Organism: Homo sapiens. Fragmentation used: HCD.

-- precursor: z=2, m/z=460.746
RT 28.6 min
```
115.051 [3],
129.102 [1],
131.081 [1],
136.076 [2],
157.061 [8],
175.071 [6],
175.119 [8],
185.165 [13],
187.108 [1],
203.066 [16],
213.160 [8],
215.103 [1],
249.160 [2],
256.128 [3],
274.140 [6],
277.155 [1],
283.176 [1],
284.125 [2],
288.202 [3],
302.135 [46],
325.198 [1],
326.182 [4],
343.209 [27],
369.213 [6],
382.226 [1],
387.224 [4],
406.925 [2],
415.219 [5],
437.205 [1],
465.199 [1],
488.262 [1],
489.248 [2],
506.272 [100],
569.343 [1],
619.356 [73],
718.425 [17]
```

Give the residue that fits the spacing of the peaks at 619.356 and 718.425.
That is a gap of 99.069, so it matches valine (V) (residue mass 99.068).

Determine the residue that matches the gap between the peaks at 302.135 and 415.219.
For a gap of 113.084, the match is leucine or isoleucine (L/I), with residue mass 113.084.

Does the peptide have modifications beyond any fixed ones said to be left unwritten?
No, none.

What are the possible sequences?
1. SDVIYPAR | 99%

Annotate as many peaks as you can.
ion	m/z
y1	175.119
y3	343.209
y4	506.272
y5	619.356
y6	718.425
b2	203.066
b3	302.135
b4	415.219
y3-H2O	325.198
y3-NH3	326.182
y4-H2O	488.262
y4-NH3	489.248
b3-H2O	284.125
a2	175.071
a3	274.140
a4	387.224
int(VI-CO)	185.165
int(DV-CO)	187.108
int(VI)	213.160
int(DV)	215.103
int(IY-CO)	249.160
int(IY)	277.155
Y immonium	136.076